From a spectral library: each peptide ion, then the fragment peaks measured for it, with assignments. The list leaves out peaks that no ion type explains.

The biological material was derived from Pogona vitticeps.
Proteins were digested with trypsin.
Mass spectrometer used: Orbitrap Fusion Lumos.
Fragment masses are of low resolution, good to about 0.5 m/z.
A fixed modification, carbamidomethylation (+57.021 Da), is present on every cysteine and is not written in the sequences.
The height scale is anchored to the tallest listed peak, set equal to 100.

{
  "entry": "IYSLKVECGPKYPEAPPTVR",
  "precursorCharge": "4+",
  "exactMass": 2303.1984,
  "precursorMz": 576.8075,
  "ms2": {"472.43": [100, "y4"], "285.39": [91, "y5(2+)"], "569.43": [70, "y5"], "677.09": [61, "y18(3+)"], "731.54": [45, "y19(3+)"], "868.62": [40, "b15(2+)"], "833.58": [37, "b7"], "866.50": [34, "y8"], "249.21": [31, "a2"], "850.74": [25, "y15(2+)"], "640.48": [25, "y6"], "914.69": [18, "y16(2+)"], "736.53": [13, "y13(2+)"], "769.51": [13, "y7"], "277.21": [12, "b2"], "859.60": [12, "b15-18(2+)"], "433.84": [11, "y8(2+)"], "751.52": [9, "y7-18"], "824.04": [9, "b14-18(2+)"], "454.34": [8, "y4-18"]}
}
Probability: 99%

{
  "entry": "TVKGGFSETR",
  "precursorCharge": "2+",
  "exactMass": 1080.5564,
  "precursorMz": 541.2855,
  "ms2": {"753.40": [100, "y7"], "441.50": [95, "y8(2+)"], "881.50": [65, "y8"], "173.26": [24, "a2"], "696.36": [23, "y6"], "806.59": [12, "b8"]}
}
Probability: 98%

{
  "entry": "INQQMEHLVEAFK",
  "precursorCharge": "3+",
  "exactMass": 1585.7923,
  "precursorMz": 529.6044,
  "ms2": {"737.57": [100, "y12(2+)"], "607.49": [47, "y10-18(2+)"], "616.50": [20, "y10(2+)"], "1103.57": [20, "y9"], "487.02": [19, "y8(2+)"], "843.63": [18, "y7"], "680.60": [18, "y11(2+)"], "1231.64": [17, "y10"], "706.54": [17, "y6"], "972.56": [16, "y8"], "422.25": [15, "y7(2+)"], "365.10": [14, "y3"], "552.39": [14, "y9(2+)"], "593.32": [14, "y5"]}
}
Probability: 99%

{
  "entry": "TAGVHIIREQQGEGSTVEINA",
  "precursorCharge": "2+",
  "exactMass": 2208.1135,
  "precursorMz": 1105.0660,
  "ms2": {"1419.81": [100, "b13"], "1233.75": [95, "b11"], "1290.74": [64, "b12"], "977.67": [60, "b9"], "1563.80": [55, "b15"], "848.62": [50, "b8"], "1476.85": [49, "b14"], "466.35": [44, "b5"], "579.45": [44, "b6"]}
}
Probability: 99%

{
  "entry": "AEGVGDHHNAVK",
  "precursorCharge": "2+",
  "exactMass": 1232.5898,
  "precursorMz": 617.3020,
  "ms2": {"877.47": [100, "y8"], "517.51": [89, "y10(2+)"], "608.49": [87, "precursor-18(2+)"], "494.86": [59, "b10(2+)"], "1033.56": [58, "y10"], "1087.53": [58, "b11"], "988.45": [39, "b10"], "568.45": [38, "y5"], "705.42": [38, "y6"], "581.90": [35, "y11(2+)"], "258.15": [30, "b3"], "544.39": [25, "b11(2+)"], "329.20": [21, "a4"], "489.02": [19, "y9(2+)"], "201.13": [19, "b2"], "173.17": [16, "a2"], "439.33": [16, "y8(2+)"], "431.31": [16, "y4"], "859.46": [15, "y8-18"], "917.45": [15, "b9"], "246.23": [15, "y2"], "803.42": [13, "b8"], "820.48": [13, "y7"], "666.35": [12, "b7"], "1015.55": [12, "y10-18"], "529.20": [11, "b6"], "569.48": [11, "y5 13C"], "976.56": [10, "y9"], "550.44": [9, "y5-18"], "1069.52": [8, "b11-18"], "357.23": [7, "b4"]}
}
Probability: 99%